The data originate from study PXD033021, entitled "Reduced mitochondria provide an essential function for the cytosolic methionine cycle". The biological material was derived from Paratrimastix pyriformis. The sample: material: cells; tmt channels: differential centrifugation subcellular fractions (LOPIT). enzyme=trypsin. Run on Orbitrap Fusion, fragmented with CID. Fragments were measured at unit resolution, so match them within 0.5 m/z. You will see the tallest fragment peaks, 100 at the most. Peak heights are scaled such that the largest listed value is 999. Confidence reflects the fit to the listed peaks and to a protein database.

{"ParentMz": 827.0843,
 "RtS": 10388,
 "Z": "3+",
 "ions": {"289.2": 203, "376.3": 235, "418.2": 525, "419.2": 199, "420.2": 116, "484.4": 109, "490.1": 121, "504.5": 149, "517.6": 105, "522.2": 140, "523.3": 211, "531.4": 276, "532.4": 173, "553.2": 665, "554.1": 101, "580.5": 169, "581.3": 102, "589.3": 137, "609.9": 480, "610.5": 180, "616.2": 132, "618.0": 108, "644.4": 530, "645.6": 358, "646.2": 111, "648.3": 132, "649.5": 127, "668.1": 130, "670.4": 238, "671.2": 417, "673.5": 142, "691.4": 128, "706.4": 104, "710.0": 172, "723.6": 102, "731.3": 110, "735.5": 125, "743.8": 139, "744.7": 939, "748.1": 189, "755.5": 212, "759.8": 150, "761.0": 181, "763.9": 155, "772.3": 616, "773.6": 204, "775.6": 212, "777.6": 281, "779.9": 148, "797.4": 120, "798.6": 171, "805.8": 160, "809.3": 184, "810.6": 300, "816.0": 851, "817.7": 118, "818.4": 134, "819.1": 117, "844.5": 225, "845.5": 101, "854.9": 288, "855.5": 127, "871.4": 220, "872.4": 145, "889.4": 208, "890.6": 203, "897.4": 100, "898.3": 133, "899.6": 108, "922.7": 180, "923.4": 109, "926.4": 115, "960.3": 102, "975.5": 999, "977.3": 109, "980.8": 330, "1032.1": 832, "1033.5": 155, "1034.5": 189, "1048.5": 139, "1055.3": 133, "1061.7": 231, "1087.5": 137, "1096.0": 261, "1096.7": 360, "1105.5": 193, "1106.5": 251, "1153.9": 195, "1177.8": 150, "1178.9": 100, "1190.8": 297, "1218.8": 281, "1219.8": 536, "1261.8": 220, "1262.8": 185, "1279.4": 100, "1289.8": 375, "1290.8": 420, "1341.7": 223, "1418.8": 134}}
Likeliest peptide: [TMT6plex]-GEMTEEQALAEW[Trp->Kynurenin]VQILEGGR
Confidence: very likely
Mods: a TMT 6/10/11-plex tag on the N-terminus and oxidation to kynurenine on W12 | Monoisotopic mass: 2478.2263 Da | Precursor error: +1.9 ppm | Share of listed intensity explained: 25% | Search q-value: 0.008 | Order not shown by the fragments: G1-T4, E6-Q7, G18-R20
Ions assigned: 289.2 -> y3, 418.2 -> y4, 419.2 -> y4 iso1, 531.4 -> y5, 644.4 -> y6, 648.3 -> b4, 710.0 -> b11²⁺, 723.6 -> y13²⁺, 755.5 -> y7-NH3, 772.3 -> y7, 777.6 -> b5, 871.4 -> y8, 872.4 -> y8 iso1, 1034.5 -> b7, 1061.7 -> y9, 1105.5 -> b8, 1190.8 -> y10, 1218.8 -> b9, 1261.8 -> y11, 1262.8 -> y11 iso1, 1289.8 -> b10, 1418.8 -> b11